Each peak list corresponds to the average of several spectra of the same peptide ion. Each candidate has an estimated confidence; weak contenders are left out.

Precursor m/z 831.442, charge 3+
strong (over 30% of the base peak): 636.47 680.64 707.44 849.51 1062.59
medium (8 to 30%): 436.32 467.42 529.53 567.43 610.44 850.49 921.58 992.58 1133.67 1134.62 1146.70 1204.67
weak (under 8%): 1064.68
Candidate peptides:
  LLNLHSSAPAAAAAAAAAAAAAEATTSK	90%
Explained intensity: 87%
Bond coverage: 9 of 27
Peak annotations:
436.32: y(4)
636.47: y(6)
707.44: y(7)
849.51: y(9)
1062.59: y(12)
1133.67: y(13)
567.43: y(13)++
1204.67: y(14)
467.42: b(9)++
1146.70: b(12)
680.64: b(15)++
529.53: b(11)-H2O++
850.49: y(9) 13C
1134.62: y(13) 13C

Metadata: Biological source: Zea mays. The fragmentation method was HCD. Expect fragment mass errors of up to 0.5 m/z.